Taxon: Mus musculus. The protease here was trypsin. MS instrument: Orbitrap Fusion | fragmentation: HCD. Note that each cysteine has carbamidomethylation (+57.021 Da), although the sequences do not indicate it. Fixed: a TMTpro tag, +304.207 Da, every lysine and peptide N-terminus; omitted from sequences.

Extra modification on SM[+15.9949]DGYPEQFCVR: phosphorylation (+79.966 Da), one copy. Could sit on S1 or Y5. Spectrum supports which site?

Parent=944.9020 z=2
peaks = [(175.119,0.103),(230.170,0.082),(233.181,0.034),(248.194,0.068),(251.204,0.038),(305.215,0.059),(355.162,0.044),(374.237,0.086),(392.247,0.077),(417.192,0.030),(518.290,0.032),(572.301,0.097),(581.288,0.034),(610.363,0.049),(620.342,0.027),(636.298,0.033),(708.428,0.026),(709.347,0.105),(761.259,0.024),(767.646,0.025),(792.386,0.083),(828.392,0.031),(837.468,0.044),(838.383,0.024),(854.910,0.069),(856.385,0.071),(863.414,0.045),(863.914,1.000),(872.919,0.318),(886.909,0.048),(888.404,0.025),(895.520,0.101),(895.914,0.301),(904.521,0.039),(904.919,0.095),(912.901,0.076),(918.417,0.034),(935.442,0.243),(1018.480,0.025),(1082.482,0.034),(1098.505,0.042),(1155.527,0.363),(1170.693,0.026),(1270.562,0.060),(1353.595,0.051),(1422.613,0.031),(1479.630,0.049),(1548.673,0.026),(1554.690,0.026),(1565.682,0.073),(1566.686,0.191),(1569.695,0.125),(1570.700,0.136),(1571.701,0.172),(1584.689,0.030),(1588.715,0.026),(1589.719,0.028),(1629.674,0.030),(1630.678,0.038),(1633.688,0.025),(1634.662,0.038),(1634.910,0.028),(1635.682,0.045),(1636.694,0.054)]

The modification lies on S1, hence S[+79.9663]M[+15.9949]DGYPEQFCVR. y8 at 1098.505, y9 at 1155.527 and y10 at 1270.562 can be matched with the modification on S1, but not with it on Y5.

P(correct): 99%
Peak annotations: y9 at 1155.527 | precursor-H3PO4 2+ at 895.914 | y7 at 935.442 | y5 at 709.347 | y1 at 175.119 | precursor-CH4SO 2+ at 912.901 | b5-H3PO4 at 856.385 | y10 at 1270.562 | cleaved tag at 305.215 | y11-CH4SO at 1353.595 | int PEQ at 355.162 | y8 at 1098.505 | y7-NH3 at 918.417 | y4 at 581.288 | b7-H3PO4 at 1082.482 | b3-H3PO4 at 636.298 | y3-NH3 at 417.192 | y6 at 838.383